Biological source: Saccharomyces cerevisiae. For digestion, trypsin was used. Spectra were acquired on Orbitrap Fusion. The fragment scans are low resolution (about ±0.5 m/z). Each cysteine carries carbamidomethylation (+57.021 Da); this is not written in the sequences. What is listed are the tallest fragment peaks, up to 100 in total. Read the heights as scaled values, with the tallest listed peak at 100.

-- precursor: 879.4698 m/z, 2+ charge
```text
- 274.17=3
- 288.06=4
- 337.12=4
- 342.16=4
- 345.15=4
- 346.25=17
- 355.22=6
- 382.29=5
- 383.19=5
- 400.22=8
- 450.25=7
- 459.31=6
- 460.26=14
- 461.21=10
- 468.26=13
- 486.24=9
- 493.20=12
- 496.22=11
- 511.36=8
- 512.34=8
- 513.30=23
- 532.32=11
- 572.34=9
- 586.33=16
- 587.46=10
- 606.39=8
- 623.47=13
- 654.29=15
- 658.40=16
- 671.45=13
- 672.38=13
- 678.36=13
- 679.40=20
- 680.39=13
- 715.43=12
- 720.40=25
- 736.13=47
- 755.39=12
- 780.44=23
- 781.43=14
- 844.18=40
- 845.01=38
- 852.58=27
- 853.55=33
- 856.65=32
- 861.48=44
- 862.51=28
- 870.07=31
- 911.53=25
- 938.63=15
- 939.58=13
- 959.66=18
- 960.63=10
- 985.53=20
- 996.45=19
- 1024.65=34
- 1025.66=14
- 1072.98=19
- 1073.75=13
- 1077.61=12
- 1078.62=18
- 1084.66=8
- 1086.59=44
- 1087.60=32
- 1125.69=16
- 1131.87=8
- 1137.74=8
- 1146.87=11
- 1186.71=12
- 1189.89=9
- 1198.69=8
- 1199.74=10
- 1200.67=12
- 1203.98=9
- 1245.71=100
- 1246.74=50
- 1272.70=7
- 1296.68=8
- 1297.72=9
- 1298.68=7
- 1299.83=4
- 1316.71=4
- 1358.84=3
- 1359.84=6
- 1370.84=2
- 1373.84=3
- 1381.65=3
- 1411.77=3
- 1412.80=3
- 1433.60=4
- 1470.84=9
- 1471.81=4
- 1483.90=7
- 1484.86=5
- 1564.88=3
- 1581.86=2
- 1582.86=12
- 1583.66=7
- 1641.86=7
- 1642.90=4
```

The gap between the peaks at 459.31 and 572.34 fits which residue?
That is a gap of 113.03, so it matches leucine or isoleucine (L/I) (residue mass 113.08).

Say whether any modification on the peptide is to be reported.
No reportable modification.

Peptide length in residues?
Number of residues: 16.

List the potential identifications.
GNDLIPSGVFWLANVR (prob. 98%)

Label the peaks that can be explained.
y2 at 274.17, b4-H2O at 382.29, b4 at 400.22, y4 at 459.31, b5-NH3 at 496.22, b5 at 513.30, y5 at 572.34, y11²⁺ at 623.47, b7-H2O at 679.40, b9 at 853.55, precursor-H2O²⁺ at 870.07, b11 at 1186.71, y11 at 1245.71, y11 isotope at 1246.74, y12 at 1358.84, b13 at 1370.84